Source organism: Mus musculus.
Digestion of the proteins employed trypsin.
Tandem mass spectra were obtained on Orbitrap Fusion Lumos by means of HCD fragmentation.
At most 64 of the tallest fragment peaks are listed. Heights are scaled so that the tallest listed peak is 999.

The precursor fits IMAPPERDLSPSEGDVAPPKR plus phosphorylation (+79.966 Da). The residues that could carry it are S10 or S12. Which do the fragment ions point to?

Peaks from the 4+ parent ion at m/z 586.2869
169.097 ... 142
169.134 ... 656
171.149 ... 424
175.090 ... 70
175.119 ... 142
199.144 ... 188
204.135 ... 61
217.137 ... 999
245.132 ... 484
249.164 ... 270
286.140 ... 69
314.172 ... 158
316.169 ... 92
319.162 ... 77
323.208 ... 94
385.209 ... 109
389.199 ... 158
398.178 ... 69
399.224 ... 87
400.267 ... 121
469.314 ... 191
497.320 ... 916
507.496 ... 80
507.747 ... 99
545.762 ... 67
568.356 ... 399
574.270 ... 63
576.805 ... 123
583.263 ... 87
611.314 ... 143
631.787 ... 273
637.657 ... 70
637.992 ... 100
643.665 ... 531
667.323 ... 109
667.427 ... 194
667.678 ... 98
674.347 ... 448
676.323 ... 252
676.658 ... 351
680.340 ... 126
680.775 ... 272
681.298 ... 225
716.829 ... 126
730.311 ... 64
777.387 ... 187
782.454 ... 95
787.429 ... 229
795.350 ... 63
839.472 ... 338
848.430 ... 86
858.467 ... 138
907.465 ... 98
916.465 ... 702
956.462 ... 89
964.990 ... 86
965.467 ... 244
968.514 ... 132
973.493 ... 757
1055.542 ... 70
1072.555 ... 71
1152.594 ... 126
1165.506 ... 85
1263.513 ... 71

The position is S10, as in IMAPPERDLS(ph)PSEGDVAPPKR. The site that agrees with y11^2+ at 576.805, y10 at 1055.542 and y11 at 1152.594 is S10 and not S12.

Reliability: confident
Peak annotations: {"217.14": "a2", "497.32": "y4", "916.47": "y17-H3PO4^2+", "245.13": "b2", "568.36": "y5", "676.66": "y18^3+ isotope", "839.47": "y8", "249.16": "y4^2+", "676.32": "y18^3+", "965.47": "y17^2+", "667.43": "y6", "611.31": "y12-H3PO4^2+", "175.12": "y1", "169.10": "int. AP", "968.51": "y9", "1152.59": "y11", "576.81": "y11^2+", "400.27": "y3", "507.75": "y18^4+ isotope", "782.45": "y7", "323.21": "int. PPK", "316.17": "b3", "956.46": "y17-H2O^2+", "964.99": "y18-H3PO4^2+", "507.50": "y18^4+", "1055.54": "y10", "286.14": "int. DVA"}
Probable second peptide in the scan: VVDALGNAIDGK [z=2] - b2 199.14, y2 204.14, b3 314.17, y3 319.16, b4 385.21, y7 674.35, y8 787.43, y9 858.47, y10 973.49